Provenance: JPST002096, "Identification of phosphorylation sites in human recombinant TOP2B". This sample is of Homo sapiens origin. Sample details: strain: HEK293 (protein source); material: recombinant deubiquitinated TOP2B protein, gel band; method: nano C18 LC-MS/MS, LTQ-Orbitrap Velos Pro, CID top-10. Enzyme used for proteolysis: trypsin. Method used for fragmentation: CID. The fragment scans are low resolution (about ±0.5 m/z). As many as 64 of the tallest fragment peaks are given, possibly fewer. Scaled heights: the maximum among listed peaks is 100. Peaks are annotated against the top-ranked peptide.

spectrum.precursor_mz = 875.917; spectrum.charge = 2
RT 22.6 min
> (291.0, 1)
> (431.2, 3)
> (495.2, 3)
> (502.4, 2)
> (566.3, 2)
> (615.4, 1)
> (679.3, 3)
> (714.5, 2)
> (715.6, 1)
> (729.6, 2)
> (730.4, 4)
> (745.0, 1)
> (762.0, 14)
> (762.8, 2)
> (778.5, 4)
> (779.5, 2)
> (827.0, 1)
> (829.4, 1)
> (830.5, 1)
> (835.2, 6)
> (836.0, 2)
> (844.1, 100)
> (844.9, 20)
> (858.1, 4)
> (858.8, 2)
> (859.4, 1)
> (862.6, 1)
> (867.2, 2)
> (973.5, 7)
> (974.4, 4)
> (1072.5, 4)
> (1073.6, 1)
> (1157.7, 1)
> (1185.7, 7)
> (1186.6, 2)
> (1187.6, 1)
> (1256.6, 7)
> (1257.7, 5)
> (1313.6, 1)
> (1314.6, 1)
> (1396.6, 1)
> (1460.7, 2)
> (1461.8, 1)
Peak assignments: 495.2 (y5); 566.3 (y6 +A); 679.3 (y7 +L); 778.5 (y8 +V); 762.0 (y14^2); 973.5 (b8); 1072.5 (b9 +V); 1185.7 (b10 +L); 1256.6 (b11 +A); 1313.6 (b12 +G); 1460.7 (b13 +M[Oxidation]); 779.5 (y8+i); 974.4 (b8+i); 1073.6 (b9+i); 1186.6 (b10+i); 1257.7 (b11+i); 1314.6 (b12+i); 1461.8 (b13+i)
Candidate: VESQEREDVLAGM[Oxidation]SGK, 99%
Backbone bonds with an ion: 7 of 15 | Source protein: DNA topoisomerase 2-beta (TOP2B, Q02880) | Taxon: Homo sapiens | Order not fixed by the main ion series: V1-E2, S3-D8, S14-K16